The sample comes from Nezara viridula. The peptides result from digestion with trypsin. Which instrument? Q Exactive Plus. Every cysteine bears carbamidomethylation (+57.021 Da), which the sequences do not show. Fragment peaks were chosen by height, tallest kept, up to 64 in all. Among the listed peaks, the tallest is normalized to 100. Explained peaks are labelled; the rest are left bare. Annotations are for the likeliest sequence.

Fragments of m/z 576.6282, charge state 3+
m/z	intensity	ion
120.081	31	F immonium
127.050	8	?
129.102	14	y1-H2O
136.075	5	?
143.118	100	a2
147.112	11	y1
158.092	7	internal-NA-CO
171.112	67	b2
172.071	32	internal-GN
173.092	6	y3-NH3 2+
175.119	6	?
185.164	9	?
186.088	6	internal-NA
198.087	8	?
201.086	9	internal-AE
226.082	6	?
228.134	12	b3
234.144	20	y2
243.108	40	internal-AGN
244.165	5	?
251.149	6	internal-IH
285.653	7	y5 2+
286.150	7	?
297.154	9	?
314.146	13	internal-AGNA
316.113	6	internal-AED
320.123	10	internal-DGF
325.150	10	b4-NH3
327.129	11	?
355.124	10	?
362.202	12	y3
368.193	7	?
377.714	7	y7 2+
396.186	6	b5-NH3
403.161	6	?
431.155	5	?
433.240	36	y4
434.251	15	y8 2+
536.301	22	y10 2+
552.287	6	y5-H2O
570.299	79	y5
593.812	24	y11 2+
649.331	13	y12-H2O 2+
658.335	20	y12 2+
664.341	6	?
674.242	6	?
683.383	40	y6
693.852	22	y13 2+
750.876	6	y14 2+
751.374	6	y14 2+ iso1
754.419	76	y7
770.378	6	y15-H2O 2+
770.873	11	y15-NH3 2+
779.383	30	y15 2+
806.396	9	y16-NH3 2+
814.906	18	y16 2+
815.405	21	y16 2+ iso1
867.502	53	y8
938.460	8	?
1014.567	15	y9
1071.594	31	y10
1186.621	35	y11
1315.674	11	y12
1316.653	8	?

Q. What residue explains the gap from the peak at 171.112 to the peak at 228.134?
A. That is a gap of 57.022, so it matches glycine (G) (residue mass 57.021).

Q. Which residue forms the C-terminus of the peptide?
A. The residue is lysine (K).

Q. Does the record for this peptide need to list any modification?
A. The answer is no.

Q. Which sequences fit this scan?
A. VAGNAEDGFLAIHAQSK, near certain